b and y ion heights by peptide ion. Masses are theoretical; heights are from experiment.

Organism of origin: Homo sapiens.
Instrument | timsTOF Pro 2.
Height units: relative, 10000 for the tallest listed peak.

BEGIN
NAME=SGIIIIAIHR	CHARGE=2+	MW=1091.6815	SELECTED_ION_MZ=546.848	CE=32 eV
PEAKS
258.145,3333 (b3+); 371.229,6665 (b4+); 425.262,4458 (y3+); 484.313,5044 (b5+); 496.299,4875 (y4+); 609.383,8418 (y5+); 668.434,4041 (b7+); 722.467,10000 (y6+);
835.551,4583 (y7+); 948.635,2500 (y8+); 1005.657,1417 (y9+)
END

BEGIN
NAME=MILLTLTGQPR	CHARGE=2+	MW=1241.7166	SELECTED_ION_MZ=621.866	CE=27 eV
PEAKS
245.132,6509 (b2+); 272.172,3647 (y2+); 358.216,5811 (b3+); 457.252,5723 (y4+); 471.300,3784 (b4+); 558.299,3176 (y5+); 572.348,2072 (b5+); 671.383,2996 (y6+);
685.432,3311 (b6+); 772.431,6372 (y7+); 786.479,4573 (b7+); 885.515,10000 (y8+); 998.599,4211 (y9+); 1111.683,2207 (y10+)
END

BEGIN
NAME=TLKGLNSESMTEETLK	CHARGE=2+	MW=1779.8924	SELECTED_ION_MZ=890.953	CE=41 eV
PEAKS
343.234,6289 (b3+); 361.245,3113 (y3+); 490.287,10000 (y4+); 513.340,7417 (b5+); 714.414,4041 (b7+); 720.377,5498 (y6+); 843.457,2119 (b8+); 851.418,6226 (y7+);
938.450,7881 (y8+); 1067.493,4172 (y9+); 1154.525,3906 (y10+); 1268.568,4106 (y11+); 1291.620,861 (b12+); 1438.673,4172 (y13+)
END

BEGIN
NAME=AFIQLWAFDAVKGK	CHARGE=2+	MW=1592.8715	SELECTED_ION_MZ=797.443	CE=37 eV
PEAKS
460.255,7622 (b4+); 573.340,10000 (b5+); 759.419,3647 (b6+); 764.430,6519 (y7+); 830.456,4419 (b7+); 835.467,4199 (y8+); 977.524,1768 (b8+); 1021.547,7461 (y9+);
1134.631,3647 (y10+); 1163.588,1160 (b10+); 1262.657,4531 (b11+)
END

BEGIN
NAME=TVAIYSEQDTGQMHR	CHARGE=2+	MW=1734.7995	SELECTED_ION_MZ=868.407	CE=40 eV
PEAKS
272.160,8789 (b3+); 312.178,7661 (y2+); 385.245,7822 (b4+); 443.218,10000 (y3+); 548.308,7744 (b5+); 571.277,3225 (y4+); 628.298,5322 (y5+); 729.346,4517 (y6+);
844.373,5889 (y7+); 972.432,6694 (y8+); 1007.468,4436 (b9+); 1101.474,5967 (y9+); 1188.506,3628 (y10+); 1351.570,5322 (y11+); 1561.695,4597 (b14+)
END

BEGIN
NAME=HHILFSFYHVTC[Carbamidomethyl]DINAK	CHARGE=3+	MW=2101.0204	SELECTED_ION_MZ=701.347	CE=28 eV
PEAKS
275.125,7954 (b2+); 388.209,8013 (b3+); 529.258,9658 (y9++); 591.796,10000 (b9++); 610.790,9487 (y10++); 641.330,9092 (b10++); 691.854,8237 (b11++); 735.394,4829 (b6+);
821.382,6646 (y7+); 829.383,7671 (b13++); 914.459,7329 (y15++); 920.451,2615 (y8+); 978.465,6309 (b16++); 1045.525,5396 (b8+); 1057.510,4092 (y9+)
END

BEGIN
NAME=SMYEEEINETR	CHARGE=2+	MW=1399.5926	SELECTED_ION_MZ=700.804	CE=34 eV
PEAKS
382.143,7935 (b3+); 519.252,8477 (y4+); 632.336,7827 (y5+); 640.228,9893 (b5+); 761.379,5435 (y6+); 882.355,9023 (b7+); 890.421,7280 (y7+); 1019.464,6738 (y8+);
1182.527,10000 (y9+)
END

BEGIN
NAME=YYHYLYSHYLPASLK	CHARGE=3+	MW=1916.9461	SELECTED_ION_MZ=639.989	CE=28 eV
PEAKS
327.134,7319 (b2+); 515.319,3721 (y5+); 564.251,6841 (b8++); 589.814,400 (y10++); 628.403,5000 (y6+); 645.783,6841 (b9++); 727.888,5762 (y12++); 786.370,4961 (b12++);
791.466,2720 (y7+); 796.417,4880 (y13++); 928.525,3679 (y8+); 990.436,10000 (b7+); 1127.495,2959 (b8+)
END

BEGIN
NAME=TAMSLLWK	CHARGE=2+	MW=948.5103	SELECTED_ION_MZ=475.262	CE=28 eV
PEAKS
304.133,2301 (b3+); 333.192,2905 (y2+); 446.276,2466 (y3+); 559.360,4739 (y4+); 646.392,9341 (y5+); 777.433,10000 (y6+); 848.470,4631 (y7+)
END

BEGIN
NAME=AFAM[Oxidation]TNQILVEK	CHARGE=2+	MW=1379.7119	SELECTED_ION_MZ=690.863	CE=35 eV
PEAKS
276.155,5889 (y2+); 290.150,3760 (b3+); 375.224,4680 (y3+); 437.185,9434 (b4+); 488.308,7021 (y4+); 601.392,6382 (y5+); 652.276,5176 (b6+); 729.451,10000 (y6+);
780.334,6665 (b7+); 843.493,5889 (y7+); 893.419,5601 (b8+); 944.541,6099 (y8+); 1006.503,7021 (b9+); 1091.577,2979 (y9+); 1162.614,5034 (y10+); 1234.614,5249 (b11+)
END

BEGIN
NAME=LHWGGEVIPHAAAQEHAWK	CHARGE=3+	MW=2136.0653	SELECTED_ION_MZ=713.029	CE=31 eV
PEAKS
437.230,5322 (b3+); 563.793,6865 (b10++); 623.310,6519 (y11++); 679.852,5225 (y12++); 680.315,6167 (b6+); 798.389,6519 (y6+); 798.900,10000 (b15++); 850.929,5620 (y16++);
867.429,8706 (b16++); 869.426,5620 (y7+); 943.968,3582 (y17++); 1012.498,5918 (y18++)
END

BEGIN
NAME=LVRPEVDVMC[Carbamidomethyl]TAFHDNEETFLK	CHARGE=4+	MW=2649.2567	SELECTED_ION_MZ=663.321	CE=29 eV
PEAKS
369.261,2722 (b3+); 405.229,2325 (b7++); 454.764,3289 (b8++); 508.313,3403 (y4+); 566.767,3005 (y9++); 595.356,3687 (b5+); 637.356,2363 (y5+); 640.301,2551 (y10++);
675.820,1077 (y11++); 694.425,1096 (b6+); 726.344,5200 (y12++); 766.398,3137 (y6+); 806.359,10000 (y13++); 809.452,6523 (b7+); 871.879,5122 (y14++); 880.441,3081 (y7+);
908.520,5444 (b8+); 921.413,1569 (y15++); 978.927,2136 (y16++); 995.468,1323 (y8+); 1039.560,1437 (b9+); 1132.527,643 (y9+); 1350.632,1417 (y11+)
END

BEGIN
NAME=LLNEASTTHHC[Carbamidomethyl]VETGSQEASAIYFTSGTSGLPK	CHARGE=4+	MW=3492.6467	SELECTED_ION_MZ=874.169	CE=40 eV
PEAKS
414.271,3511 (y4+); 501.303,3906 (y5+); 659.372,8408 (y7+); 746.404,3708 (y8+); 847.452,3577 (y9+); 933.426,6094 (b17++); 967.484,4504 (b9+); 994.520,1523 (y10+);
997.947,1722 (b18++); 1033.466,3376 (b19++); 1076.982,4966 (b20++); 1104.543,1390 (b10+); 1112.500,6426 (b21++); 1157.584,3311 (y11+); 1169.042,10000 (b22++)
END